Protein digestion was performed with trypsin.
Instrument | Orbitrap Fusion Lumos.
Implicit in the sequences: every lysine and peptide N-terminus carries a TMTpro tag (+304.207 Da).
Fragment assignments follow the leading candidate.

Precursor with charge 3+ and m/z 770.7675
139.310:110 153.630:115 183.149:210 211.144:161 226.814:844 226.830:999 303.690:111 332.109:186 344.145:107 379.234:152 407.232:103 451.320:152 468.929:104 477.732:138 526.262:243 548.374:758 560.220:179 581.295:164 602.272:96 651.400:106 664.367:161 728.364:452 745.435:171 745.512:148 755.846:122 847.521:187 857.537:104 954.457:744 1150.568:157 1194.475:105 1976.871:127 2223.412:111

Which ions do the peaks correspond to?
451.320,y1
548.374,y2
581.295,b2
664.367,b3-CH4SO
728.364,b3
847.521,y5
954.457,b5
1150.568,b7

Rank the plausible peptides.
M(ox)EFPEPVISIAVEPK - 0.99

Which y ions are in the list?
y1, y2 and y5.

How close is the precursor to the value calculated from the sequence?
The theoretical value, m/z 770.7685, yields a relative error of -1.4 ppm.

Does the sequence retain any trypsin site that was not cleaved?
Zero.

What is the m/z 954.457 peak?
m/z 954.457 is labelled b5, which refers to the first 5 residues (MEFPE), charge 1+.